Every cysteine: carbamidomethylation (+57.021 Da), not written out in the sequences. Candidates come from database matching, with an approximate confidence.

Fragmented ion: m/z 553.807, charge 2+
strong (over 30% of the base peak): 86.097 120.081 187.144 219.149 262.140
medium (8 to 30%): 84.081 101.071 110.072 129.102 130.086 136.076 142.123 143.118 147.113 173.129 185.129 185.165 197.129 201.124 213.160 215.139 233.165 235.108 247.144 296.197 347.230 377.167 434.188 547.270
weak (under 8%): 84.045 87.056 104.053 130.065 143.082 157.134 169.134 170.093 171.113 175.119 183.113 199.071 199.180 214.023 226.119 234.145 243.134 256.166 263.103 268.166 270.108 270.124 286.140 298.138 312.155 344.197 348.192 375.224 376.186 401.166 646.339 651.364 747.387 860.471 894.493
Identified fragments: y1 +K 147.113, y2 +D 262.140, y3 +N[+0.9840] 377.167, y4 +G 434.188, y5 +L 547.270, y6 +V 646.339, y7 +T 747.387, y8 +L 860.471, b2 +VF 247.144, y1-H2O 129.102, y1-NH3 130.086, a2 219.149, internal LG-CO 143.118, internal LG 171.113, internal TV-CO 173.129, internal TV-H2O 183.113, internal VL-CO 185.165, internal LT-CO 187.144, internal LT-H2O 197.129, internal TV 201.124, internal VL 213.160, internal LT 215.139, internal LGN[+0.9840] 286.140, internal LGN[+0.9840]D 401.166, imm(K-NH3) 84.081, imm(L/I) 86.097, imm(F) 120.081
Rank 1: VFLTVLGN[+0.9840]DK, 0.99
Modified residues: deamidation on N8; Formula: C51H83N11O16; Calculated monoisotopic mass: 1105.6019 Da; Cleavages seen: 8 of 9; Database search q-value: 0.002

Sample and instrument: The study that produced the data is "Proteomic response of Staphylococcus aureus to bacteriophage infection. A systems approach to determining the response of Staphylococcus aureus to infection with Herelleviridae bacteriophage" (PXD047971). organism=Staphylococcus aureus. Sample conditions: strain: SA191REV (sequence type 239); material: cells; medium: LB. Digestion enzyme: trypsin. Run on Q Exactive HF.